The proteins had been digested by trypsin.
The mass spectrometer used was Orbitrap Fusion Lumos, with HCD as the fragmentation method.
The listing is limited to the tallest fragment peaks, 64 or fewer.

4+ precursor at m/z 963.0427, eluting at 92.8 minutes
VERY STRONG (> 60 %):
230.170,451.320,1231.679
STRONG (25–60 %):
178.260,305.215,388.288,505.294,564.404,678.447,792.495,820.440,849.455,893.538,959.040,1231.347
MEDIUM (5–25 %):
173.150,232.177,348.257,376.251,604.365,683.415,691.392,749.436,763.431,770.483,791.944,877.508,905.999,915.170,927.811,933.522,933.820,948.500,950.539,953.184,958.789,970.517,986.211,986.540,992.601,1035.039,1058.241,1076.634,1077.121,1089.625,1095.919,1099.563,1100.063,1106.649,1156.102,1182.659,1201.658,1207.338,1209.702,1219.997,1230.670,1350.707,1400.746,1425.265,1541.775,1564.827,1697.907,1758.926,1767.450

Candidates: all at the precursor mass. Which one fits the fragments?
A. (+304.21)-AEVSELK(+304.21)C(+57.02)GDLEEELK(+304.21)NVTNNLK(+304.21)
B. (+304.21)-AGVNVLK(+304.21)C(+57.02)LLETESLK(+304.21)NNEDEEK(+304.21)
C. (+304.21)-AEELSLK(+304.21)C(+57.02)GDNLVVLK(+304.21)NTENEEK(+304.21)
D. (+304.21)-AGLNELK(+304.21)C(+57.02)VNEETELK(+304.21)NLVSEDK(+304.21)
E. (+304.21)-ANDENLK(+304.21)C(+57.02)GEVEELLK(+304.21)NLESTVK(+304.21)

A fits best. Matched b and y ions per candidate: 28 for A, 2 for B, 3 for C, 2 for D and 2 for E.

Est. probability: 99%
Annotation:
305.215: intact tag
348.257: a1
376.251: b1
451.320: y1
505.294: b2
564.404: y2
604.365: b3
678.447: y3
683.415: b7++
691.392: b4
763.431: b8++
791.944: b9++
792.495: y4
820.440: b5
849.455: b10++
893.538: y5
905.999: b11++
915.170: b16+++
933.522: b6
953.184: b17+++
958.789: parent-NH3++++
959.040: parent-NH3++++ M+1
970.517: b12++
986.211: b18+++
986.540: b18+++ M+1
992.601: y6
1035.039: b13++
1076.634: y13++
1089.625: y7-NH3
1095.919: b21+++
1099.563: b14++
1100.063: b14++ M+1
1106.649: y7
1156.102: b15++
1697.907: b10